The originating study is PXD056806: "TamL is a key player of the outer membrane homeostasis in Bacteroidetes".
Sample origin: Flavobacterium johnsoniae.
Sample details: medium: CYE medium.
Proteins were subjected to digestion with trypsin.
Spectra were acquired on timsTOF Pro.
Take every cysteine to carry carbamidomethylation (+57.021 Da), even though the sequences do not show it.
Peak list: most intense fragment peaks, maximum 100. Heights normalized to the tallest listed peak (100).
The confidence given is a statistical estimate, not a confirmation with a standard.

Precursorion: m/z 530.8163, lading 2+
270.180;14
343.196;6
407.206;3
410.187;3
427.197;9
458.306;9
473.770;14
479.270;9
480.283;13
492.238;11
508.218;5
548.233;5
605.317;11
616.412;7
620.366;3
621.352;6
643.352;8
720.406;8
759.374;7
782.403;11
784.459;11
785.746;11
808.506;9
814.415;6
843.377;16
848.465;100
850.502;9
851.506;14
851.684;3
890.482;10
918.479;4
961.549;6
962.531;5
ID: VLGATLVTMR
ID confidence: 99%
Molecular formula: C46H85N13O13S
Calculated mass: 1059.6111 Da
Error: +6.6 ppm
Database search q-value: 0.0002
Assignments: [(270.180, "b3"), (343.196, "internal LGAT"), (407.206, "y3"), (720.406, "y6"), (848.465, "y8"), (961.549, "y9")]